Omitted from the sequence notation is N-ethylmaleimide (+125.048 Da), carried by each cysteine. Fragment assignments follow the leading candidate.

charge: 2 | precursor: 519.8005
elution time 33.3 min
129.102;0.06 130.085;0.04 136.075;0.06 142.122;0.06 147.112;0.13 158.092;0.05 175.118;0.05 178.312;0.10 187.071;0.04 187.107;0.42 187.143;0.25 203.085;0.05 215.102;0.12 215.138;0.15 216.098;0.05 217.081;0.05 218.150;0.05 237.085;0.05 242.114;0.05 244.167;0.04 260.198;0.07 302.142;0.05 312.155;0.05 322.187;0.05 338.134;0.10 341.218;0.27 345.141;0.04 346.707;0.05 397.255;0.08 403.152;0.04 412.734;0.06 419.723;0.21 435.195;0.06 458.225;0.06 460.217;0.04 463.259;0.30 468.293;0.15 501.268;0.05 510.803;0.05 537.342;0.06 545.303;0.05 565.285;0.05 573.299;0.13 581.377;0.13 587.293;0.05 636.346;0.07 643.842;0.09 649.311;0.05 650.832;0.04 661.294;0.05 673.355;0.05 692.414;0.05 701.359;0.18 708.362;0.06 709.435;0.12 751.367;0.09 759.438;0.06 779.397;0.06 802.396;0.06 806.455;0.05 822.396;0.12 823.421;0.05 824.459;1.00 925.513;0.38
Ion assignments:
ion	m/z
y1-H2O	129.102
y1-NH3	130.085
y1	147.112
a2	187.143
b2	215.138
internal TD	217.081
y2	260.198
b3-H2O	312.155
internal IAH	322.187
internal TDQ	345.141
y6-NH3²⁺	346.707
y3	397.255
y7²⁺	412.734
b4	458.225
y8²⁺	463.259
y4	468.293
y5	581.377
y6-NH3	692.414
y6	709.435
b7	779.397
y7-H2O	806.455
y7	824.459
y8	925.513
First choice: ITDQIAHLK
P(correct): 0.99
Modifications: none
Chemical formula: C46H79N13O14
Precursor error: -0.5 ppm
Share of listed intensity explained: 50%
Bonds covered: 8 of 8
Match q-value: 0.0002
Protein match: Eisosome component PIL1/LSP1 (B0I71DRAFT_136692, A0A1H6PIX6)
Organism: Yarrowia lipolytica
Residues whose order the peaks leave open: none

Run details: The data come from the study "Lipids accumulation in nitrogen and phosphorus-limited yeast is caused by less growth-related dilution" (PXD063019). Species listed for the study: Yarrowia lipolytica and Rhodotorula toruloides. Sample details: strain: IFO0880; material: cells; method: label-free data-dependent acquisition, Orbitrap Fusion Lumos. Proteolysis: trypsin. Tandem mass spectra were obtained by HCD.